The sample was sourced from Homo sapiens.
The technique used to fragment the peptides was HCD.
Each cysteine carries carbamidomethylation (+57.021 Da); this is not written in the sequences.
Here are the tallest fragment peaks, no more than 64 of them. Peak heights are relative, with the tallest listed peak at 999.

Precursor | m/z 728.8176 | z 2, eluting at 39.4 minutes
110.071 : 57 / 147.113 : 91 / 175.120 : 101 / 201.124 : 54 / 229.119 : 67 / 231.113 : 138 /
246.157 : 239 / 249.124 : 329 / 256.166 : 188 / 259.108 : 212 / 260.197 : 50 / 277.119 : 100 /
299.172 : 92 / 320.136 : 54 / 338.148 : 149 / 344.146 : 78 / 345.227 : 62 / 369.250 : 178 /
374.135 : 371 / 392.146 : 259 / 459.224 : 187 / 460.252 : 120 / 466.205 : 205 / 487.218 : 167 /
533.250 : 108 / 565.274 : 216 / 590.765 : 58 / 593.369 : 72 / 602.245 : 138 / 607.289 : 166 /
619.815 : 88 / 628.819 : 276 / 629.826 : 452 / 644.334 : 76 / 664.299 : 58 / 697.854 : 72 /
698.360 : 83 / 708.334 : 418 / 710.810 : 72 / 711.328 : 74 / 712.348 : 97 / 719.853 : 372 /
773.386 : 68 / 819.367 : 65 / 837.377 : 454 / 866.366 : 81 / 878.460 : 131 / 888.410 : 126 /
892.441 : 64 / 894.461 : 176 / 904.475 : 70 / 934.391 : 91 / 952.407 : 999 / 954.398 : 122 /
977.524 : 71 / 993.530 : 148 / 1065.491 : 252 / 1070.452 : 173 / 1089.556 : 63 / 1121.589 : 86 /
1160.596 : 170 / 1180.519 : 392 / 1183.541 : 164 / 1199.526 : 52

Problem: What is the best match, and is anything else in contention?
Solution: EFDLDETM(+15.99)DVAR 99%

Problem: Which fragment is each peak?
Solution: {"175.120": "y1", "201.124": "internal DL-28", "229.119": "internal DL", "246.157": "y2", "249.124": "a2", "259.108": "b2-18", "277.119": "b2", "344.146": "internal DLD", "345.227": "y3", "374.135": "b3-18", "392.146": "b3", "460.252": "y4", "487.218": "b4-18", "533.250": "y9^2", "590.765": "y10^2", "602.245": "b5-18", "607.289": "y5", "644.334": "y6-64", "664.299": "y11^2", "708.334": "y6", "773.386": "y7-64", "819.367": "y7-18", "837.377": "y7", "888.410": "y8-64", "934.391": "y8-18", "952.407": "y8", "1065.491": "y9", "1180.519": "y10"}

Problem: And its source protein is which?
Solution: Signal transducer and activator of transcription 5A (STAT5A, P42229), residues 751 to 762.

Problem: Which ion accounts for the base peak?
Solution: The ion at m/z 952.407 is y8, corresponding to the last 8 residues (DETMDVAR), charge 1+.

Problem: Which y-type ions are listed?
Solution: y1, y2, y3, y4, y5, y6, y7, y8, y9, y10 and y11.